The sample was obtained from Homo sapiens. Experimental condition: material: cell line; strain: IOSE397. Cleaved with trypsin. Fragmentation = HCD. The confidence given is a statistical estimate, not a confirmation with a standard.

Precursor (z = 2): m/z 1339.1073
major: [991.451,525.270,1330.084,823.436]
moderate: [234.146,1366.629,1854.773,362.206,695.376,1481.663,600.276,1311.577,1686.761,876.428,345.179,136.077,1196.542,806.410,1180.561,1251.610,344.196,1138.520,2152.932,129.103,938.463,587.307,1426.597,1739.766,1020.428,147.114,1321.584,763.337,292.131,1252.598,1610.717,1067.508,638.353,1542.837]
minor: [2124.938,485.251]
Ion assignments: [(147.114, "y1 +K"), (234.146, "y2 +S"), (362.206, "y3 +Q"), (525.270, "y4 +Y"), (638.353, "y5 +I"), (695.376, "y6 +G"), (823.436, "y7 +Q"), (938.463, "y8 +D"), (1067.508, "y9 +E"), (1196.542, "y10 +E"), (1311.577, "y11 +D"), (1426.597, "y12 +D"), (1686.761, "y14 +FL"), (485.251, "b4"), (600.276, "b5 +D"), (763.337, "b6 +Y"), (876.428, "b7 +L"), (991.451, "b8 +D"), (1138.520, "b9 +F"), (1251.610, "b10 +L"), (1366.629, "b11 +D"), (1481.663, "b12 +D"), (1610.717, "b13 +E"), (1739.766, "b14 +E"), (1854.773, "b15 +D"), (1020.428, "b17++ +QG"), (2152.932, "b18 +I"), (129.103, "y1-H2O"), (344.196, "y3-H2O"), (345.179, "y3-NH3"), (806.410, "y7-NH3"), (2124.938, "a18"), (1330.084, "prec-H2O++"), (292.131, "int(YQ)"), (136.077, "immonium Y")]
Top candidate: EAQRDYLDFLDDEEDQGIYQSK
Chance of being right: 98%
Other possibilities: nothing close
Chemical formula: C115H169N29O45; Calculated monoisotopic mass: 2676.1827 Da; Precursor mass error: +6.5 ppm; Matched intensity: 93%; Cleavages seen: 18 of 21; Observed mass: 2676.200 Da